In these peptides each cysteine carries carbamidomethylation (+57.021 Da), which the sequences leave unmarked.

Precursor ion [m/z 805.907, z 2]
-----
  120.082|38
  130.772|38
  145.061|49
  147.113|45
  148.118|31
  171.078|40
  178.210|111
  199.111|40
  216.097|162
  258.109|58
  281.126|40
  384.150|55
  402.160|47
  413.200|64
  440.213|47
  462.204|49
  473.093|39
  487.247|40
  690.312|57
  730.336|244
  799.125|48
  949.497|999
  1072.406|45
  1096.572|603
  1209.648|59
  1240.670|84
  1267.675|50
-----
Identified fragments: 147.113 = y1, 949.497 = y8, 1096.572 = y9, 1209.648 = y10, 145.061 = b2, 216.097 = b3, 402.160 = b5, 384.150 = b5-H2O, 258.109 = int GAE, 690.312 = int PSNYVE, 120.082 = immonium F
Assignment: SGAEGLFPSNYVEIK
Estimated probability: 90%
Competing matches: -
Formula: C73H111N17O24; Calculated mass: 1609.7988 Da; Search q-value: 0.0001; Observed mass: 1609.799 Da; Stretches of unproven order: S1-G2, E4-G5, P8-I14

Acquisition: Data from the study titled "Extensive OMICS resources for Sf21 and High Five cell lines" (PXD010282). Species listed for the study: Spodoptera frugiperda and Trichoplusia ni. Recorded for this sample: strain: High Five; material: cells; extract: tryptic peptides, high pH reversed-phase prefractionated; method: MaxQuant Andromeda peak list, HCD FTMS. The proteins underwent trypsin digestion. Charge deconvolution was applied to those fragments whose charge was readable.